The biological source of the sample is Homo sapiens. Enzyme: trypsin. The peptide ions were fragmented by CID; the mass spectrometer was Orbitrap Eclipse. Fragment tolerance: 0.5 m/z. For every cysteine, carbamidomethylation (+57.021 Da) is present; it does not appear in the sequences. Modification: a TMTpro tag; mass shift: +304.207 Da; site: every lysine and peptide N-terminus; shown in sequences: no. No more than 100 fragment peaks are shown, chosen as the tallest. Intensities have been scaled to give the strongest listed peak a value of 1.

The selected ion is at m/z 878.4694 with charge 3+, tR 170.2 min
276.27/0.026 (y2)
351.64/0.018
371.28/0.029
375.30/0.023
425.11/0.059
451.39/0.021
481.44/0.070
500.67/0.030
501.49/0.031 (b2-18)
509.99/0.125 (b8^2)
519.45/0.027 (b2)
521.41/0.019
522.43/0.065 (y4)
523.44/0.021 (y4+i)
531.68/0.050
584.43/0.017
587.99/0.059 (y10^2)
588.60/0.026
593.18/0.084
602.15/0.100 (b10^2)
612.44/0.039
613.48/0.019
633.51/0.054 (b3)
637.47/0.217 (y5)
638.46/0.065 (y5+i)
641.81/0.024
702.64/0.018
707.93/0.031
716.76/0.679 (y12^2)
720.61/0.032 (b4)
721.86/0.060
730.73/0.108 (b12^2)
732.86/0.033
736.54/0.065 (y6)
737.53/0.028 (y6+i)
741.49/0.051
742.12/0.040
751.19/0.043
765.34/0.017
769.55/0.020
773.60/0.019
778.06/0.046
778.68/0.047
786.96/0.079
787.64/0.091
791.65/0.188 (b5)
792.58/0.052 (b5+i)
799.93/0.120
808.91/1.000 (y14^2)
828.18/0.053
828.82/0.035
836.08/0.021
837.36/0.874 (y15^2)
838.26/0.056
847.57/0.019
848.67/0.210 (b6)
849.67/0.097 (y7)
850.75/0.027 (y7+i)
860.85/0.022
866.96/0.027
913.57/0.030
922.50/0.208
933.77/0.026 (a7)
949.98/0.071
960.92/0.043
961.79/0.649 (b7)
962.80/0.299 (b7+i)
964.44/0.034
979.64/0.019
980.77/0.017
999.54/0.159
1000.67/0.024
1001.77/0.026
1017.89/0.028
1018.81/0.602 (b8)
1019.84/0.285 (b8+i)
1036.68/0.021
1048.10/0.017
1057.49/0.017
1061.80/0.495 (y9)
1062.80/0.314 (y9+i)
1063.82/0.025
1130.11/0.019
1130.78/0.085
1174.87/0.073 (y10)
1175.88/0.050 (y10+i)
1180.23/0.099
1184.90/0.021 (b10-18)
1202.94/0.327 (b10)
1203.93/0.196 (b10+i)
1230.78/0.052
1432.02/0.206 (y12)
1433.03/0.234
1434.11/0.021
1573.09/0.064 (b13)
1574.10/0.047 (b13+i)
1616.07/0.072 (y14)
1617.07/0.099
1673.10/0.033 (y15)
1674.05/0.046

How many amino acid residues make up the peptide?
22 residues.

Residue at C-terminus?
Residue: arginine (R).

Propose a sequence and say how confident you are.
TINSAGLGPSPCLPDLVDFVTR
Estimated confidence: very strong, 99%
Not ruled out: none